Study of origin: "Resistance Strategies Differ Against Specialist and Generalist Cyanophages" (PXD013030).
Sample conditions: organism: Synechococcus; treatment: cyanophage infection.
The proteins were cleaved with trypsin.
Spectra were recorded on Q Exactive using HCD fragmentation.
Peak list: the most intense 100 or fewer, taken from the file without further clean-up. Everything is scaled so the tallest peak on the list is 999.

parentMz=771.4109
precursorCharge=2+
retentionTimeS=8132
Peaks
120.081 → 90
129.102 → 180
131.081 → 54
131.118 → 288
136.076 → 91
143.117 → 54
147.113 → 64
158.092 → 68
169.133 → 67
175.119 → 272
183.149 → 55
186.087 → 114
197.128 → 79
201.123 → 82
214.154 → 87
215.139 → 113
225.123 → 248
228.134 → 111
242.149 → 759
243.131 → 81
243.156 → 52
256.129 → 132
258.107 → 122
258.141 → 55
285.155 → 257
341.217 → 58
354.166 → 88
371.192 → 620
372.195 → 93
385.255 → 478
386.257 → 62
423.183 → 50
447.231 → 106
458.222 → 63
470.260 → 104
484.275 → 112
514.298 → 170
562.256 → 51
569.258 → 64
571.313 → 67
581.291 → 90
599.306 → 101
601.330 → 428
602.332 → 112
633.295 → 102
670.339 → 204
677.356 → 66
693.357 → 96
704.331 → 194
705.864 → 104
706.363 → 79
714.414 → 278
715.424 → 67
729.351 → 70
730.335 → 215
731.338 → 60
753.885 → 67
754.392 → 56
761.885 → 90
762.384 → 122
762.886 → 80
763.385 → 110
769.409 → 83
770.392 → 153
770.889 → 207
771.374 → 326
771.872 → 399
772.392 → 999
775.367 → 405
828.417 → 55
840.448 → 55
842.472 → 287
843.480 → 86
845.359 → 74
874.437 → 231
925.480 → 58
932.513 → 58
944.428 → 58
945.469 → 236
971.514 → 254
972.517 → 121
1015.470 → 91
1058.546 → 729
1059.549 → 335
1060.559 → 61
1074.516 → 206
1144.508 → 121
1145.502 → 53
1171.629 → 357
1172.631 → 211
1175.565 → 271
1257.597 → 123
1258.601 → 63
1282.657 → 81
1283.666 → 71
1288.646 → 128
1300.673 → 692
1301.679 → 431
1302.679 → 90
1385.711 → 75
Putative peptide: LQELSEQLSEPLR
Confidence: 0.99
Modified residues: none; Chemical formula: C66H112N18O24; Calculated monoisotopic mass: 1540.8097 Da; Error: -1.6 ppm; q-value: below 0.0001; Residues whose order the peaks leave open: L1-Q2, P11-L12
Interpreted peaks: 175.119 [y1 +R], 385.255 [y3 +PL], 514.298 [y4 +E], 601.330 [y5 +S], 714.414 [y6 +L], 842.472 [y7 +Q], 971.514 [y8 +E], 1058.546 [y9 +S], 1171.629 [y10 +L], 1300.673 [y11 +E], 242.149 [b2 +LQ], 371.192 [b3 +E], 484.275 [b4 +L], 571.313 [b5 +S], 158.092 [y1-17], 1282.657 [y11-18], 705.864 [y12-18^2+], 225.123 [b2-17], 354.166 [b3-17], 214.154 [a2], 201.123 [internal-LS], 215.139 [internal-EL-28], 243.131 [internal-EL], 258.107 [internal-QE], 458.222 [internal-QELS], 372.195 [b3 M+1], 386.257 [y3 M+1], 602.332 [y5 M+1], 706.363 [y12-18^2+ M+1], 843.480 [y7 M+1], 972.517 [y8 M+1], 1059.549 [y9 M+1], 1060.559 [y9 M+2], 1172.631 [y10 M+1], 1283.666 [y11-18 M+1], 1301.679 [y11 M+1], 1302.679 [y11 M+2]